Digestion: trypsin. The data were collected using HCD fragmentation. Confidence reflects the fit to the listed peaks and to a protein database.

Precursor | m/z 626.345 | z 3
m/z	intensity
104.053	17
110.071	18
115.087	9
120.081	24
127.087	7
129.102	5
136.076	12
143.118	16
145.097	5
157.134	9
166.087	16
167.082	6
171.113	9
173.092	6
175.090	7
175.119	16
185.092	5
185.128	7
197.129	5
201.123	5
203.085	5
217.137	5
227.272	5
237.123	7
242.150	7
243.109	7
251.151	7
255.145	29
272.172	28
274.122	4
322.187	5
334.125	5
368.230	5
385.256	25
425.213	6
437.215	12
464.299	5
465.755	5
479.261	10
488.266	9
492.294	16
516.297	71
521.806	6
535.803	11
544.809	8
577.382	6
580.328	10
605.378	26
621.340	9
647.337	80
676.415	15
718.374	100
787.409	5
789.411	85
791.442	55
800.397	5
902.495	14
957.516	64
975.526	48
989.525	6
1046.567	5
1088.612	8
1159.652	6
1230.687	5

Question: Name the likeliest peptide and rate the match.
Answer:
- GLAIHIADPSLAAMMLPR (99%)

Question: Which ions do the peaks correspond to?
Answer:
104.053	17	immonium M
110.071	18	immonium H
115.087	9	?
120.081	24	?
127.087	7	?
129.102	5	?
136.076	12	?
143.118	16	a2
145.097	5	?
157.134	9	LA-CO internal
166.087	16	?
167.082	6	PS-H2O internal
171.113	9	b2
173.092	6	?
175.090	7	AM-CO internal
175.119	16	y1
185.092	5	PS internal
185.128	7	LA internal
197.129	5	?
201.123	5	SL internal
203.085	5	AM internal
217.137	5	?
227.272	5	?
237.123	7	?
242.150	7	b3
243.109	7	?
251.151	7	IH internal
255.145	29	y2-NH3
272.172	28	y2
274.122	4	AAM internal
322.187	5	AIH internal
334.125	5	AMM internal
368.230	5	y3-NH3
385.256	25	y3
425.213	6	?
437.215	12	HIAD internal
464.299	5	a5
465.755	5	?
479.261	10	b10-H2O++
488.266	9	b10++
492.294	16	b5
516.297	71	y4
521.806	6	?
535.803	11	b11-H2O++
544.809	8	b11++
577.382	6	a6
580.328	10	b12++
605.378	26	b6
621.340	9	?
647.337	80	y5
676.415	15	b7
718.374	100	y6
787.409	5	?
789.411	85	y7
791.442	55	b8
800.397	5	?
902.495	14	y8
957.516	64	b10-H2O
975.526	48	b10
989.525	6	y9
1046.567	5	?
1088.612	8	b11
1159.652	6	b12
1230.687	5	b13